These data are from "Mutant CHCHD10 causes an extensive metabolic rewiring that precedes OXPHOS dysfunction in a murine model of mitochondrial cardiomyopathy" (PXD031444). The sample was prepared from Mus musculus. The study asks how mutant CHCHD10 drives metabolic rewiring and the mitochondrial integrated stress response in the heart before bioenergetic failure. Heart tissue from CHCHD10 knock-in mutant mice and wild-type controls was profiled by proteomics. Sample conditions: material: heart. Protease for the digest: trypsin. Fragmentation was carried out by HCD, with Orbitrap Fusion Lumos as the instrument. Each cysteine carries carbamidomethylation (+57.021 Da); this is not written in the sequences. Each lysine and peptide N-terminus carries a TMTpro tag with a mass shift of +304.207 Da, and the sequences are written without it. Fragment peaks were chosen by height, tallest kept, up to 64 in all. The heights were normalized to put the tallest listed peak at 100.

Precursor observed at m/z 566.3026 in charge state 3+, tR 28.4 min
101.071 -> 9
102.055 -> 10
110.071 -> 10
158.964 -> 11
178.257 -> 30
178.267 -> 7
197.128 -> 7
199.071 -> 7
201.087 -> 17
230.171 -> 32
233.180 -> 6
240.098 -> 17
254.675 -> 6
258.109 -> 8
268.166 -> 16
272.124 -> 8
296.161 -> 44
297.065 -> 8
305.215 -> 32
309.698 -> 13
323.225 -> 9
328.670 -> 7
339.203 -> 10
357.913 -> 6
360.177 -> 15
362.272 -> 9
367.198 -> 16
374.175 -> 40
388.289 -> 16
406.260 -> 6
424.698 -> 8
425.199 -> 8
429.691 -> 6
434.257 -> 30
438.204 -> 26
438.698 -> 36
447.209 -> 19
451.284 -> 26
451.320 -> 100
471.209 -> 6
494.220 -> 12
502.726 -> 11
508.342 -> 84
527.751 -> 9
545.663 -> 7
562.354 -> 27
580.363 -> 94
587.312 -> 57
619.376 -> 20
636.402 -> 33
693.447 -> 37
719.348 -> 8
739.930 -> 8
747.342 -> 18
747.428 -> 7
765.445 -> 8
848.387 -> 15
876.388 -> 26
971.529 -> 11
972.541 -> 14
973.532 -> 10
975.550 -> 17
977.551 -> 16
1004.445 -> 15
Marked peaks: 451.320 y1, 580.363 y2, 693.447 y3, 434.257 b1, 587.312 b2, 747.342 b3, 374.175 b3++, 876.388 b4, 438.698 b4++, 1004.445 b5, 502.726 b5++, 562.354 y2-H2O, 429.691 b4-H2O++, 406.260 a1, 719.348 a3, 848.387 a4, 240.098 EQ-H2O internal, 258.109 EQ internal, 101.071 imm. Q, 102.055 imm. E, 110.071 imm. H, 305.215 whole tag
Proposed sequence: EH(+15.99)CEQLEK
Conf.: 0.90
PTMs: oxidation on H2
Theoretical neutral mass: 1695.8747 Da
Error: +6.6 ppm
Species: Mus musculus
Neutral mass: 1695.886 Da